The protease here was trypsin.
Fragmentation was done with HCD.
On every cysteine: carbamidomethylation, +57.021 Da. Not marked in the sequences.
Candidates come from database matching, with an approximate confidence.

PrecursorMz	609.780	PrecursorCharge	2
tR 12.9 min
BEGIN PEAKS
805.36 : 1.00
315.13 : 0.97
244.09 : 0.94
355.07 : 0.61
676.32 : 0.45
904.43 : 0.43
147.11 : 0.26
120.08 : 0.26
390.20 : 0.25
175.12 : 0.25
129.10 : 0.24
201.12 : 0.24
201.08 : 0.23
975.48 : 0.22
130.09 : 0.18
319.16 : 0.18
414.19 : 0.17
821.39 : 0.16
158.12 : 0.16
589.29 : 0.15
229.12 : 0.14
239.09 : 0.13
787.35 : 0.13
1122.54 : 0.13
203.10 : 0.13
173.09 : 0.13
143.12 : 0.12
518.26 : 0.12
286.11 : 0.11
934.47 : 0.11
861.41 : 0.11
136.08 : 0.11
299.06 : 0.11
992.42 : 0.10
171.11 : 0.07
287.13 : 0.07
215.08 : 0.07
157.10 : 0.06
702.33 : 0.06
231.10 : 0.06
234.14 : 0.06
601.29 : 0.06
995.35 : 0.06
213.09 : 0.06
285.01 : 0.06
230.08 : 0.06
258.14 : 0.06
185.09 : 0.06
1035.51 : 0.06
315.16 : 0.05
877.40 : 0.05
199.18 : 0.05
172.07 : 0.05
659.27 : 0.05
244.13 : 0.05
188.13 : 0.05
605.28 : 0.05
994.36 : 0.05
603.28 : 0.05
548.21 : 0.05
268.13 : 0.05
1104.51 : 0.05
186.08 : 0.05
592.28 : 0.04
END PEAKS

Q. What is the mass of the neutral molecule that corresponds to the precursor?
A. The calculation (m/z − 1.00728) × 2 returns 1217.545 Da.

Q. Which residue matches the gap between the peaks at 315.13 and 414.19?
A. The separation is 99.06, consistent with valine (V) at residue mass 99.07.

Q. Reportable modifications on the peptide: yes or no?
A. Yes. Reportable: carbamylation on the N-terminus.

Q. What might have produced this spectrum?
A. (carb)-AEAVESAQAGDK
Conf.: very strong, 99%

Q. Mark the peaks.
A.
147.11  y1
319.16  y3
390.20  y4
518.26  y5
589.29  y6
676.32  y7
805.36  y8
904.43  y9
975.48  y10
1104.51  y11
244.09  b2
315.13  b3
414.19  b4
129.10  y1-H2O
130.09  y1-NH3
244.13  y2-H2O
787.35  y8-H2O
287.13  a3
143.12  int AV-CO
171.11  int AV
173.09  int EA-CO
201.08  int EA
201.12  int VE-CO
229.12  int VE

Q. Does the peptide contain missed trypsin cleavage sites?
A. No missed sites.